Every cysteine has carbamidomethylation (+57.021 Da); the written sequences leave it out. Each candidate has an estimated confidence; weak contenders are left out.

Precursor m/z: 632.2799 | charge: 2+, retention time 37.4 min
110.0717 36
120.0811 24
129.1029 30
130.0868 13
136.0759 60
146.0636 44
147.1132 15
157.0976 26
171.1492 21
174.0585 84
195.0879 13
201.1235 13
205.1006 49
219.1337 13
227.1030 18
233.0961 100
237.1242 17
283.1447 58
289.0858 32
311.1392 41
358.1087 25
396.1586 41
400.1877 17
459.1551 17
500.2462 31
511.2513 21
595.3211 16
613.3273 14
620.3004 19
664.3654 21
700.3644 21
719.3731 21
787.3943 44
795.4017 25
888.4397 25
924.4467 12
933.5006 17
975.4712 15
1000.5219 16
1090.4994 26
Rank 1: [Acetyl]-MDSTSSLHGSSL (high)
Mods: acetylation on the N-terminus | Formula: C50H82N14O22S | Calculated monoisotopic mass: 1262.5449 Da | Mass error: +0.3 ppm | Matched intensity: 40% | Protein's organism: Homo sapiens | Measured neutral mass: 1262.545 Da
Peak identities:
110.0717 36 imm(H)
120.0811 24 none
129.1029 30 none
130.0868 13 none
136.0759 60 none
146.0636 44 a1
147.1132 15 none
157.0976 26 none
171.1492 21 none
174.0585 84 b1
195.0879 13 none
201.1235 13 y2-H2O
205.1006 49 none
219.1337 13 y2
227.1030 18 none
233.0961 100 none
237.1242 17 none
283.1447 58 none
289.0858 32 b2
311.1392 41 none
358.1087 25 b3-H2O
396.1586 41 none
400.1877 17 none
459.1551 17 b4-H2O
500.2462 31 y5
511.2513 21 none
595.3211 16 y6-H2O
613.3273 14 y6
620.3004 19 none
664.3654 21 none
700.3644 21 y7
719.3731 21 none
787.3943 44 y8
795.4017 25 none
888.4397 25 y9
924.4467 12 none
933.5006 17 none
975.4712 15 y10
1000.5219 16 none
1090.4994 26 y11

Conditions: Material from Homo sapiens was analysed. Ion dissociation was performed by HCD.